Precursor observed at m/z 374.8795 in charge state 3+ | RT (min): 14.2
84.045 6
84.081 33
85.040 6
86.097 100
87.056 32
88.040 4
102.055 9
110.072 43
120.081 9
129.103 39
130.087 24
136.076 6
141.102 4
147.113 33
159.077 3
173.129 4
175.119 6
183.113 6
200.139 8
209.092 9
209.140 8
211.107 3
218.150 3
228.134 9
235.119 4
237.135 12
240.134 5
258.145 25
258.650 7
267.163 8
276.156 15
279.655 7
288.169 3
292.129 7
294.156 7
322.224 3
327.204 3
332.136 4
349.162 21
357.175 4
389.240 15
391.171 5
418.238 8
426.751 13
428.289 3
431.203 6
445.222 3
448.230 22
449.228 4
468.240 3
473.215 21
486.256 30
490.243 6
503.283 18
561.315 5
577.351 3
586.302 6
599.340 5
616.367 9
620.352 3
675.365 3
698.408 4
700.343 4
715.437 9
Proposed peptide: NGVHVINLEK
Conf.: confident, 99%
Modifications: none
Formula: C49H83N15O15
Theoretical neutral mass: 1121.6193 Da
Mass error: -2.3 ppm
Intensity explained: 71%
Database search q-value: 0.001
Neutral mass: 1121.617 Da
Stretches of unproven order: N1-V3
Peak identities:
- y1+, 147.113
- y2+, 276.156
- y3+, 389.240
- y4+, 503.283
- y5+, 616.367
- y6+, 715.437
- y7++, 426.751
- b6+, 620.352
- y1-H2O+, 129.103
- y1-NH3+, 130.087
- y2-H2O+, 258.145
- y4-NH3+, 486.256
- y5-NH3+, 599.340
- y6-NH3+, 698.408
- y7-NH3++, 418.238
- b4-NH3+, 391.171
- b5-NH3+, 490.243
- a1+, 87.056
- internal IN-CO, 200.139
- internal VH-CO, 209.140
- internal IN, 228.134
- internal VH, 237.135
- internal GVH, 294.156
- internal VIN, 327.204
- internal NLE, 357.175
- imm E-H2O, 84.045
- imm K-NH3, 84.081
- imm L/I, 86.097
- imm E, 102.055
- imm H, 110.072

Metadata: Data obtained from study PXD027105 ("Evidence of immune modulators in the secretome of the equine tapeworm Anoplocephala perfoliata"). Digestion of the proteins employed trypsin. Mass spectrometer used: Q Exactive HF.